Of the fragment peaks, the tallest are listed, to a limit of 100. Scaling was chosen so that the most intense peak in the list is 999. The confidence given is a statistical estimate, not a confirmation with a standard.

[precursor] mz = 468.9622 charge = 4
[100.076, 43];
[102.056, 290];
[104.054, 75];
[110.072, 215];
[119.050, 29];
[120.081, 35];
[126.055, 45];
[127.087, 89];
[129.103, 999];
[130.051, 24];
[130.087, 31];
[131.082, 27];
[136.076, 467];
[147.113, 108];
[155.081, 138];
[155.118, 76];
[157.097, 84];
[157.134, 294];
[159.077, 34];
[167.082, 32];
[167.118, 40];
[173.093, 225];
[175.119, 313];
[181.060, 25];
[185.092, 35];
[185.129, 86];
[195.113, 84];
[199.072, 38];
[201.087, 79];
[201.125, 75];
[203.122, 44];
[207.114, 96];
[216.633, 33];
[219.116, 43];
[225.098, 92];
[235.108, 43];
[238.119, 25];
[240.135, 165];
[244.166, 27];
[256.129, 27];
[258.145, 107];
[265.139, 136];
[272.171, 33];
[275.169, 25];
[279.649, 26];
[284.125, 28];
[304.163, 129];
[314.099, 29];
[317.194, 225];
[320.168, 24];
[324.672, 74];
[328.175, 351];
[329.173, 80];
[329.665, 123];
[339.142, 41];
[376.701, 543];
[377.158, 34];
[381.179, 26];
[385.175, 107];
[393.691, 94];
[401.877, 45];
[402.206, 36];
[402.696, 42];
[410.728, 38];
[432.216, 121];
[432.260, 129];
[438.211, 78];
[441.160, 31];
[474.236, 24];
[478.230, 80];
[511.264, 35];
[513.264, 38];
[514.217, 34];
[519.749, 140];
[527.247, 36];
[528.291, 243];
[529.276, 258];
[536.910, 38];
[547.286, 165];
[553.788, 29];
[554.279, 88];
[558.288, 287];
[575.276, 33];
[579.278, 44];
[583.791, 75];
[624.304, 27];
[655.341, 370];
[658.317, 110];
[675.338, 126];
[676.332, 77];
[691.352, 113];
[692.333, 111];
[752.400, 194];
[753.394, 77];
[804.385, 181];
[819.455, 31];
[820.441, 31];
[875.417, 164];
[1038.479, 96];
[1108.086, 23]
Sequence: M(ox)VEDSEKYAEQDKER
Match probability: 99%
Modified residues: oxidation on M1
Theoretical neutral mass: 1871.8207 Da
Mass error: -0.5 ppm
Backbone bonds with an ion: 9 of 14
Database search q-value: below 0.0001
From protein: Iron-sulfur cluster biogenesis chaperone, mitochondrial (hsp70-5, Q7RVX2)
Protein positions: 553-567
Protein's organism: Neurospora crassa
Measured neutral mass: 1871.820 Da
Annotated peaks: 102.056 is Imm-E; 104.054 is Imm-M; 136.076 is Imm-Y; 175.119 is y_1; 216.633 is y_3 2+; 219.116 is a_2; 265.139 is y_4-H2O 2+; 304.163 is y_2; 329.173 is y_5-H2O 2+; 329.665 is y_5-NH3 2+; 393.691 is y_6-H2O 2+; 402.696 is y_6 2+; 432.260 is y_3; 438.211 is y_7 2+; 514.217 is b_5-CH4SO; 519.749 is y_8 2+; 529.276 is y_4-H2O; 547.286 is y_4; 575.276 is y_9-NH3 2+; 583.791 is y_9 2+; 658.317 is y_5-NH3; 675.338 is y_5; 804.385 is y_6; 875.417 is y_7; 1038.479 is y_8

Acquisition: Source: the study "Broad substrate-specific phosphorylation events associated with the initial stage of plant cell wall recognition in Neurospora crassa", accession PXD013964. Species sampled: Neurospora crassa. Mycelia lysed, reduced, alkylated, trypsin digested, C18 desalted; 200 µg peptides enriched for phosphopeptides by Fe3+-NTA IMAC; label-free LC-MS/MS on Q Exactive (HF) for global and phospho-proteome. Sample conditions: strain: FGSC 2489; genotype: wild type; medium: Vogel's salts, pre-grown on 2% sucrose; treatment: D-galacturonic acid + L-rhamnose; dose: 1 mM each; time: 2 minute. Protein cleavage by trypsin.